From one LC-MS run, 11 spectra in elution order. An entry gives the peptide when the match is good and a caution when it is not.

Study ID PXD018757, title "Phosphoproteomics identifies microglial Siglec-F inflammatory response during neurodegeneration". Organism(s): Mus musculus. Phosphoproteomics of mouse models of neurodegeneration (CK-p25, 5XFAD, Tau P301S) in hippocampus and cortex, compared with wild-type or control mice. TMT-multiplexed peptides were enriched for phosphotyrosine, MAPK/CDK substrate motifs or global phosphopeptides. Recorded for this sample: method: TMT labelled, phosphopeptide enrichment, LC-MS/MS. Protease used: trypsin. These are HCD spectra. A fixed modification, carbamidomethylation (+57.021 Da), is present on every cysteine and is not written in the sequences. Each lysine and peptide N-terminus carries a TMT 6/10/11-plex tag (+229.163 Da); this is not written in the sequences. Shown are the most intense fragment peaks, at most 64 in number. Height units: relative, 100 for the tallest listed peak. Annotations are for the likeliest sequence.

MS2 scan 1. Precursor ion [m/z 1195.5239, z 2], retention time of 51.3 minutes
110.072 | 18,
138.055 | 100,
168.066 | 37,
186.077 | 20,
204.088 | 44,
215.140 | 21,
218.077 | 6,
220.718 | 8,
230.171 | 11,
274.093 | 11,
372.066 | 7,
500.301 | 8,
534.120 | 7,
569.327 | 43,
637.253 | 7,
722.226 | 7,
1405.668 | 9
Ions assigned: 215.140 (y2), 500.301 (b3), 569.327 (b4-H3PO4), 1405.668 (b12-H3PO4), 110.072 (imm(H)), 230.171 (intact tag)
Likeliest peptide: AAQS[Phospho]PQQHSSGDPTEEESPV (confidence 55%)

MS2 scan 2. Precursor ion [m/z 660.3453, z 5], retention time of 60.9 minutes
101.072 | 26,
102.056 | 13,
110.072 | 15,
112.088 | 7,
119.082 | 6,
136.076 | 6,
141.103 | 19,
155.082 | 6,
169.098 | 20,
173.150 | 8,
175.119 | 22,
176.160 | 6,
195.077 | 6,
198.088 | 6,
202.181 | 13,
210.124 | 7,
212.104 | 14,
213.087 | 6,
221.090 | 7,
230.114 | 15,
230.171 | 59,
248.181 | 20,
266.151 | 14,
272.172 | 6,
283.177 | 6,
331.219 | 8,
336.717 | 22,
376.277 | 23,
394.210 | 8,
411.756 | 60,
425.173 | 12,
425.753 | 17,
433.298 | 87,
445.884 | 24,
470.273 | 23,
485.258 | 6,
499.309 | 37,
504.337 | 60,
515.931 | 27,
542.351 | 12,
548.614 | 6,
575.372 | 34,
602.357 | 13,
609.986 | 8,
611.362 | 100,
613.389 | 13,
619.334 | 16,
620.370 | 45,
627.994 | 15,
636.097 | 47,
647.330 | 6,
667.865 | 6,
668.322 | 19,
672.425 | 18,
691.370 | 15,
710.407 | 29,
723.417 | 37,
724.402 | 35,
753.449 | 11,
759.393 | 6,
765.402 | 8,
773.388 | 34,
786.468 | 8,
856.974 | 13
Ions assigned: 376.277 (y1), 433.298 (y2), 504.337 (y3), 575.372 (y4), 672.425 (y5), 336.717 (y5++), 786.468 (y7), 425.173 (b5++), 668.322 (b7++), 445.884 (b7+++), 773.388 (b9++), 515.931 (b9+++), 485.258 (b3-H3PO4), 619.334 (b7-H3PO4++), 667.865 (b8-H3PO4++), 724.402 (b9-H3PO4++), 856.974 (b12-H3PO4++), 212.104 (int(GGP)), 266.151 (int(PPA)), 394.210 (int(PPAQ)), 101.072 (imm(Q)), 102.056 (imm(E)), 110.072 (imm(H)), 230.171 (intact tag)
Likeliest peptide: S[Phospho]EGHEEKPLPPAQSQTQEGGPAAGK (confidence 99%)

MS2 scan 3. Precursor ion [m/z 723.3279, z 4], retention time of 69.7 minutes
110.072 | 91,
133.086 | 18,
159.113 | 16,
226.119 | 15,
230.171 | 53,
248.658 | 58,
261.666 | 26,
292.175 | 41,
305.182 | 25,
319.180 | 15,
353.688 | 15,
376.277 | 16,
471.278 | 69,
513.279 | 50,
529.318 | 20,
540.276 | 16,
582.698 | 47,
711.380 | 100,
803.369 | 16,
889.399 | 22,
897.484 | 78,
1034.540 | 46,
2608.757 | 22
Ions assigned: 513.279 (y5), 711.380 (y7), 897.484 (y9), 1034.540 (y10), 803.369 (y15++), 889.399 (y17++), 471.278 (b3-H3PO4), 110.072 (imm(H)), 230.171 (intact tag)
Likeliest peptide: ATS[Phospho]PSSSVSGDFDDGHHSVPTPGPSR (confidence 70%) / AT[Phospho]SPSSSVSGDFDDGHHSVPTPGPSR (confidence 15%)
Too few site-determining ions to place the modification firmly.

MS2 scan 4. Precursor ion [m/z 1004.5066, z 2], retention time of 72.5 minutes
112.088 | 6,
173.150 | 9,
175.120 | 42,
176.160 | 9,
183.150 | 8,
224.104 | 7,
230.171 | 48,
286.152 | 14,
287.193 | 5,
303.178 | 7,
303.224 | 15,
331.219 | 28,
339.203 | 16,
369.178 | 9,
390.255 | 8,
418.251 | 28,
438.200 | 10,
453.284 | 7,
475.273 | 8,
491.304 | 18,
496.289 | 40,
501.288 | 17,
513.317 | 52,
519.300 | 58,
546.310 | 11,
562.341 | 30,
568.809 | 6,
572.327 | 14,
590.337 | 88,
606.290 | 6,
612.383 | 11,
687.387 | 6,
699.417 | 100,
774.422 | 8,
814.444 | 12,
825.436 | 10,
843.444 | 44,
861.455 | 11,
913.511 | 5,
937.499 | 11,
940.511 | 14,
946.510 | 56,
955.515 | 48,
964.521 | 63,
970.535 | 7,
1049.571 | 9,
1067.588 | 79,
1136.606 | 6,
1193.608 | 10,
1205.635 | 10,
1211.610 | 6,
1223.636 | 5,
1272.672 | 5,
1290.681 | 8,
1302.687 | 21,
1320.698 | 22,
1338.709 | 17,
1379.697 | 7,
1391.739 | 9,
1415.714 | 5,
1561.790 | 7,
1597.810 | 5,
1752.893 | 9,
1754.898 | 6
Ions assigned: 175.120 (y1), 303.178 (y2), 513.317 (y4), 612.383 (y5), 699.417 (y6), 814.444 (y7), 913.511 (y8), 970.535 (y9), 1067.588 (y10), 331.219 (b1), 418.251 (b2), 519.300 (b3), 590.337 (b4), 687.387 (b5), 774.422 (b6), 286.152 (y2-NH3), 496.289 (y4-NH3), 1049.571 (y10-H2O), 1136.606 (y11-H3PO4), 568.809 (y11-H3PO4++), 1223.636 (y12-H3PO4), 1320.698 (y13-H3PO4), 1391.739 (y14-H3PO4), 501.288 (b3-H2O), 572.327 (b4-H2O), 843.444 (b7-H3PO4), 1211.610 (b11-H3PO4), 303.224 (a1), 390.255 (a2), 491.304 (a3), 562.341 (a4), 955.515 (parent-H3PO4++), 339.203 (int(PLQ)), 369.178 (int(PGVD)), 112.088 (imm(R-NH3)), 230.171 (intact tag)
Likeliest peptide: TSTAPSS[Phospho]PGVDSVPLQR (confidence 99%)

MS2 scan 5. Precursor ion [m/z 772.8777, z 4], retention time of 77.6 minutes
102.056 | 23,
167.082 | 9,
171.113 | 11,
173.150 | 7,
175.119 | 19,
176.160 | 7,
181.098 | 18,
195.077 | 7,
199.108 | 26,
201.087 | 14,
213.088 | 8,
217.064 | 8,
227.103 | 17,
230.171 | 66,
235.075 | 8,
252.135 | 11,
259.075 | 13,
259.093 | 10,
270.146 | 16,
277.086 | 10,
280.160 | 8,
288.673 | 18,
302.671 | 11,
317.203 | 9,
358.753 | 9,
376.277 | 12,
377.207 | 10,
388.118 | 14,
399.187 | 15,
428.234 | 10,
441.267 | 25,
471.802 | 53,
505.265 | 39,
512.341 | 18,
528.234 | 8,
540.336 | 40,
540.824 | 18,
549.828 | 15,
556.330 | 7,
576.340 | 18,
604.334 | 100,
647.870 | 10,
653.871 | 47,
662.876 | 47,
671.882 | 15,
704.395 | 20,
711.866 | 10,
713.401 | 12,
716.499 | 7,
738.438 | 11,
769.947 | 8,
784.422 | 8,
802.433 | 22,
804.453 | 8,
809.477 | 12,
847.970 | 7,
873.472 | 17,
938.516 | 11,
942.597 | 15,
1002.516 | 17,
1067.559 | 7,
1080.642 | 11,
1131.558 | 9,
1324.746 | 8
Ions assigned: 175.119 (y1), 716.499 (y4), 358.753 (y4++), 942.597 (y6), 471.802 (y6++), 711.866 (y10++), 377.207 (b1), 505.265 (b2), 604.334 (b3), 802.433 (b5), 873.472 (b6), 1002.516 (b7), 1131.558 (b8), 549.828 (y8-H3PO4++), 1324.746 (y10-H3PO4), 662.876 (y10-H3PO4++), 713.401 (y11-H3PO4++), 769.947 (y12-H3PO4++), 441.267 (b2-CH4SO), 540.336 (b3-CH4SO), 738.438 (b5-CH4SO), 784.422 (b5-H2O), 809.477 (b6-CH4SO), 938.516 (b7-CH4SO), 1067.559 (b8-CH4SO), 576.340 (a3), 171.113 (int(PT-CO)), 181.098 (int(PT-H2O)), 199.108 (int(PT)), 201.087 (int(AE)), 217.064 (int(M[Oxidation]S-H2O)), 227.103 (int(PE)), 235.075 (int(M[Oxidation]S)), 252.135 (int(PTA-H2O)), 259.075 (int(EM[Oxidation]-H2O)), 259.093 (int(EE)), 270.146 (int(PTA)), 277.086 (int(EM[Oxidation])), 399.187 (int(PTAE)), 528.234 (int(PTAEE)), 102.056 (imm(E)), 230.171 (intact tag)
Likeliest peptide: M[Oxidation]QVPTAEEM[Oxidation]SSLTPESS[Phospho]PELAKR (confidence 70%) / M[Oxidation]QVPTAEEM[Oxidation]SSLTPES[Phospho]SPELAKR (confidence 15%)
Too few site-determining ions to place the modification firmly.

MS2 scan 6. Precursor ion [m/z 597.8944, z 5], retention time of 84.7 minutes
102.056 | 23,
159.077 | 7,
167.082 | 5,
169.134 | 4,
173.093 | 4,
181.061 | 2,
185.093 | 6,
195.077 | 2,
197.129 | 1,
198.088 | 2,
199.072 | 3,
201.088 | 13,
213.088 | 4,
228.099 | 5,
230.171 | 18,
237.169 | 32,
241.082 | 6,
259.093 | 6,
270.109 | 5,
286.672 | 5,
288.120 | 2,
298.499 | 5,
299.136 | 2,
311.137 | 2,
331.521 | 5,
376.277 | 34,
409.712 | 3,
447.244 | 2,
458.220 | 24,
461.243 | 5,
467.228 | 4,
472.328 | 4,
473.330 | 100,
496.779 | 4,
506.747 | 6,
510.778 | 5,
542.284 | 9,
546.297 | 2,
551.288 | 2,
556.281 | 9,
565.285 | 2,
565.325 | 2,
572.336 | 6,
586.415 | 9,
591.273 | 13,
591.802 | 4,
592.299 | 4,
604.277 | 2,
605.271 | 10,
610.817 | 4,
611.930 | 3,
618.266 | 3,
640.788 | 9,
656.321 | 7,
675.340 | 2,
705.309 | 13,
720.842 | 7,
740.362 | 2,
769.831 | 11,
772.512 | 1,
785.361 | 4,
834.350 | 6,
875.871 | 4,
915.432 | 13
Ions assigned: 376.277 (y1), 473.330 (y2), 237.169 (y2++), 586.415 (y3), 772.512 (y5), 572.336 (b3), 286.672 (b3++), 605.271 (b8++), 640.788 (b9++), 705.309 (b10++), 769.831 (b11++), 834.350 (b12++), 915.432 (b6-H3PO4), 458.220 (b6-H3PO4++), 506.747 (b7-H3PO4++), 556.281 (b8-H3PO4++), 591.802 (b9-H3PO4++), 656.321 (b10-H3PO4++), 720.842 (b11-H3PO4++), 785.361 (b12-H3PO4++), 875.871 (b13-H2O++), 159.077 (int(TG)), 169.134 (int(PV-CO)), 173.093 (int(AE-CO)), 197.129 (int(PV)), 201.088 (int(AE)), 241.082 (int(EE-H2O)), 259.093 (int(EE)), 270.109 (int(SAE-H2O)), 288.120 (int(SAE)), 102.056 (imm(E)), 230.171 (intact tag), 592.299 (b9-H3PO4++ M+1)
Likeliest peptide: RADNCS[Phospho]PVAEEETTGSAESVLPK (confidence 99%)

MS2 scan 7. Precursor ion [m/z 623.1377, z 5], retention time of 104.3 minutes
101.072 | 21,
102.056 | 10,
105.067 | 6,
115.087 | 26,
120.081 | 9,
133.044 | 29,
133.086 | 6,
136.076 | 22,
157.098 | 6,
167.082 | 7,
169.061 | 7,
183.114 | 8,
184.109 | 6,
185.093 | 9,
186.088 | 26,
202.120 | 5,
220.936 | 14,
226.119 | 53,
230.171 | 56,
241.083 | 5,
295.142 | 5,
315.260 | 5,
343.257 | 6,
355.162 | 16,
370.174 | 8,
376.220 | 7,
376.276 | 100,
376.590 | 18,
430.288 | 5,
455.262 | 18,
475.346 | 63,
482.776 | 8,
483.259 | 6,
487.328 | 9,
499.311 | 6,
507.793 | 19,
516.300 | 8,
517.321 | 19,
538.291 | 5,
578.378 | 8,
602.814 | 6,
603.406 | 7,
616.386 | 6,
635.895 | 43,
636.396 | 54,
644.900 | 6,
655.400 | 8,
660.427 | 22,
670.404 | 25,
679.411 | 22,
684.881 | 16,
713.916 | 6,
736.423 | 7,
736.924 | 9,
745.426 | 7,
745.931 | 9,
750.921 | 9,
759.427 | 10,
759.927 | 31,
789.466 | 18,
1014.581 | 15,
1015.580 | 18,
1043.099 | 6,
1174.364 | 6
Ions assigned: 376.276 (y1), 475.346 (y2), 603.406 (y3), 660.427 (y4), 789.466 (y5), 1014.581 (y7), 507.793 (y7++), 343.257 (b1), 430.288 (b2), 517.321 (b3), 616.386 (b4), 487.328 (b5++), 684.881 (b8++), 499.311 (b3-H2O), 578.378 (b7-H3PO4++), 635.895 (b8-H3PO4++), 679.411 (b9-H3PO4++), 759.427 (b10-H3PO4++), 315.260 (a1), 355.162 (int(PQE)), 370.174 (int(PSQG)), 483.259 (int(PSQGL)), 101.072 (imm(Q)), 102.056 (imm(E)), 133.044 (imm(C(cam))), 230.171 (intact tag), 636.396 (b8-H3PO4++ M+1), 1015.580 (y7 M+1)
Likeliest peptide: ISSVKS[Phospho]LDSCPSQGLPQEGQVK (confidence 95%)

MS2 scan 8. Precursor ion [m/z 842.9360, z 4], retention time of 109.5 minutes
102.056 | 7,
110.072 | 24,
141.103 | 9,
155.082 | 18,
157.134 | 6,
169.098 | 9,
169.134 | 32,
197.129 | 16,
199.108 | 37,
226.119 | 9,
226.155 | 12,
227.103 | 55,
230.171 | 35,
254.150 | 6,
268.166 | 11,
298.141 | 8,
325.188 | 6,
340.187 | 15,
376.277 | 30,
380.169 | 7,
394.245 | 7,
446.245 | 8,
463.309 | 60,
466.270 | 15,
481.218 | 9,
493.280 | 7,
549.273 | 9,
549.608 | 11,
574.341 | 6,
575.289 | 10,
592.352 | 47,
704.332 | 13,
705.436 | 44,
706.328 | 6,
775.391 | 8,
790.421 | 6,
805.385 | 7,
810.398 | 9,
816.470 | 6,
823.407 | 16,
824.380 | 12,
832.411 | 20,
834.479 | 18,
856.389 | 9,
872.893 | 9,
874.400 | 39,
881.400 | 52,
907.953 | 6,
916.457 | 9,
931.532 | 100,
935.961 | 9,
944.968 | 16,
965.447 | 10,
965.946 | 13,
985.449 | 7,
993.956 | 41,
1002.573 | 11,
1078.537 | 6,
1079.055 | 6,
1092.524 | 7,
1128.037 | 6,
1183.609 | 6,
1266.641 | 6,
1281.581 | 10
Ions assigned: 376.277 (y1), 463.309 (y2), 592.352 (y3), 705.436 (y4), 834.479 (y5), 931.532 (y6), 466.270 (y6++), 1002.573 (y7), 446.245 (b2), 575.289 (b3), 704.332 (b4), 805.385 (b5), 1281.581 (b9), 824.380 (b12++), 881.400 (b13++), 965.447 (b15++), 993.956 (b16++), 574.341 (y3-H2O), 816.470 (y5-H2O), 493.280 (y7-NH3++), 874.400 (b6-H3PO4), 1183.609 (b9-H3PO4), 775.391 (b12-H3PO4++), 832.411 (b13-H3PO4++), 872.893 (b13-NH3++), 916.457 (b15-H3PO4++), 944.968 (b16-H3PO4++), 985.449 (b16-NH3++), 141.103 (int(PA-CO)), 155.082 (int(GP)), 169.098 (int(PA)), 169.134 (int(PV-CO)), 197.129 (int(PV)), 199.108 (int(PE-CO)), 226.119 (int(PAG)), 227.103 (int(PE)), 254.150 (int(GPV)), 268.166 (int(PVA)), 298.141 (int(APE)), 325.188 (int(AGPV)), 340.187 (int(PEL)), 380.169 (int(HQN)), 481.218 (int(THQN)), 102.056 (imm(E)), 110.072 (imm(H)), 230.171 (intact tag), 965.946 (b15++ M+1)
Likeliest peptide: SEEETS[Phospho]PLVTHQNPAGPVAIAPELESK (confidence 95%)

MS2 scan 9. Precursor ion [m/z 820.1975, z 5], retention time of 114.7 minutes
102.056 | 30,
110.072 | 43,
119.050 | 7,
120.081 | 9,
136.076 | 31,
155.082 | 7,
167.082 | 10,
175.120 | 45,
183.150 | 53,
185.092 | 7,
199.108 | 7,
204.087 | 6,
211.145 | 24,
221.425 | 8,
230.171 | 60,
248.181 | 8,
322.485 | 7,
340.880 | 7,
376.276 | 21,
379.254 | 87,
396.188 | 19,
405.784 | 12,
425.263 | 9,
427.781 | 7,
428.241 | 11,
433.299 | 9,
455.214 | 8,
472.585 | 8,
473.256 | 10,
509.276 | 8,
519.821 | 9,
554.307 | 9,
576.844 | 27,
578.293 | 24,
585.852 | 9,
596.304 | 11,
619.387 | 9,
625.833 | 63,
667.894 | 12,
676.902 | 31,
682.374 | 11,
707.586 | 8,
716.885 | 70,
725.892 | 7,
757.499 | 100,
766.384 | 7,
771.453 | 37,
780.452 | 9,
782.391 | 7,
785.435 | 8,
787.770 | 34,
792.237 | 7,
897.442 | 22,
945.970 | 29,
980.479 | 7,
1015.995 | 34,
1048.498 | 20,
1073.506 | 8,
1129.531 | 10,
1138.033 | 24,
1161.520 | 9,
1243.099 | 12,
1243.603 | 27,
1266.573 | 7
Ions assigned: 175.120 (y1), 425.263 (y3), 554.307 (y4), 428.241 (b3++), 625.833 (b7++), 682.374 (b8++), 725.892 (b9++), 766.384 (y6-CH4SO), 757.499 (b3-H3PO4), 379.254 (b3-H3PO4++), 427.781 (b4-H3PO4++), 519.821 (b6-H3PO4++), 576.844 (b7-H3PO4++), 676.902 (b9-H3PO4++), 716.885 (b9-H2O++), 167.082 (int(PS-H2O)), 183.150 (int(PI-CO)), 185.092 (int(PS)), 199.108 (int(PT)), 211.145 (int(PI)), 396.188 (int(PPSN)), 455.214 (int(PIED)), 509.276 (int(PPSNL)), 596.304 (int(PPSNLS)), 102.056 (imm(E)), 110.072 (imm(H)), 230.171 (intact tag)
Likeliest peptide: SKT[Phospho]PPSNLSPIEDAS[Phospho]PTEELRQAAEM[Oxidation]EELHR (confidence 45%) / S[Phospho]KTPPSNLSPIEDAS[Phospho]PTEELRQAAEM[Oxidation]EELHR (confidence 20%) / SKT[Phospho]PPSNLSPIEDASPT[Phospho]EELRQAAEM[Oxidation]EELHR (confidence 10%) / SKT[Phospho]PPSNLS[Phospho]PIEDASPTEELRQAAEM[Oxidation]EELHR (confidence 5%)
Too few site-determining ions to place the modification firmly.

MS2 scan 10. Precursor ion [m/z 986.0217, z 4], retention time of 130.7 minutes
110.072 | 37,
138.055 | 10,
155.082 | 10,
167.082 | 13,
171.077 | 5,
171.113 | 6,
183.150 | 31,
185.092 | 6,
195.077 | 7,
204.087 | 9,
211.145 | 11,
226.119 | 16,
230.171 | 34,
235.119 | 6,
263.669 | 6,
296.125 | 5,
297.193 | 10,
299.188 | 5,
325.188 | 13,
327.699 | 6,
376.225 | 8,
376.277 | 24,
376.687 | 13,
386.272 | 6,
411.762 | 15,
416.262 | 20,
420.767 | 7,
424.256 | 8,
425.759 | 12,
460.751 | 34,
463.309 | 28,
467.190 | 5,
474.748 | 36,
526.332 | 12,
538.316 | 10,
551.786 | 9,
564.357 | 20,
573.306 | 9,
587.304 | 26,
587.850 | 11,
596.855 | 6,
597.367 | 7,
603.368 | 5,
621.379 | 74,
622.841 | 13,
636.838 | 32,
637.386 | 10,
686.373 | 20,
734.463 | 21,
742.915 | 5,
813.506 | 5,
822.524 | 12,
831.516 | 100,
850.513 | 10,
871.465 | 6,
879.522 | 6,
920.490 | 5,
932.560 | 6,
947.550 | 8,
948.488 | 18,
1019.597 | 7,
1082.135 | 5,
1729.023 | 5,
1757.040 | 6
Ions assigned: 376.277 (y1), 463.309 (y2), 564.357 (y3), 621.379 (y4), 734.463 (y5), 831.516 (y6), 416.262 (y6++), 932.560 (y7), 1019.597 (y8), 386.272 (b1), 376.687 (b5++), 948.488 (b7), 474.748 (b7++), 551.786 (b9++), 587.304 (b10++), 636.838 (b11++), 686.373 (b12++), 742.915 (b13++), 871.465 (b16++), 603.368 (y4-H2O), 813.506 (y6-H2O), 526.332 (b3-H3PO4), 263.669 (b3-H3PO4++), 597.367 (b4-H3PO4), 299.188 (b4-H3PO4++), 327.699 (b5-H3PO4++), 376.225 (b6-H3PO4++), 850.513 (b7-H3PO4), 425.759 (b7-H3PO4++), 538.316 (b10-H3PO4++), 587.850 (b11-H3PO4++), 637.386 (b12-H3PO4++), 1757.040 (b17-H3PO4), 920.490 (a7), 155.082 (int(GP)), 167.082 (int(PS-H2O)), 171.113 (int(AV)), 183.150 (int(LP-CO)), 185.092 (int(PS)), 211.145 (int(LP)), 226.119 (int(AGP)), 235.119 (int(HP)), 325.188 (int(AGPV)), 424.256 (int(PGAVV)), 110.072 (imm(H)), 230.171 (intact tag)
Likeliest peptide: RAS[Phospho]AGPVPGAVVIAEGLHPSLPS[Phospho]PTGNSTPLGTSK (confidence 60%) / RAS[Phospho]AGPVPGAVVIAEGLHPS[Phospho]LPSPTGNSTPLGTSK (confidence 30%) / RAS[Phospho]AGPVPGAVVIAEGLHPSLPSPT[Phospho]GNSTPLGTSK (confidence 10%)
Too few site-determining ions to place the modification firmly.

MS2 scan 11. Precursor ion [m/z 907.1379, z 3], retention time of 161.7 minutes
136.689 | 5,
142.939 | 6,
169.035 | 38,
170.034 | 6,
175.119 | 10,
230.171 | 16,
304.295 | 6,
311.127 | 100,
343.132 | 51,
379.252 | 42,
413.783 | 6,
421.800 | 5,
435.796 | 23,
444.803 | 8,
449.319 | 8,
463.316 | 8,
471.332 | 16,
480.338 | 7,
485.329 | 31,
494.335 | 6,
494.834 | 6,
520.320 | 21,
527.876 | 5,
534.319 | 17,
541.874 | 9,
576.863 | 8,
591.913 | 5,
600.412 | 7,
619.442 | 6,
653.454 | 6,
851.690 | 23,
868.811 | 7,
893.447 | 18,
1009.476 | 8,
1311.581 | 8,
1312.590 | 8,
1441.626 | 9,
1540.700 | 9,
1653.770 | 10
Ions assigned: 175.119 (y1), 893.447 (y7), 1311.581 (y11), 534.319 (b5++), 379.252 (b3-H3PO4++), 435.796 (b4-H3PO4++), 485.329 (b5-H3PO4++), 541.874 (b6-H3PO4++), 230.171 (intact tag), 1312.590 (y11 M+1)
Likeliest peptide: KTS[Phospho]LVIVESTDDQSQVFER (confidence 75%) / KT[Phospho]SLVIVESTDDQSQVFER (confidence 15%)
Too few site-determining ions to place the modification firmly.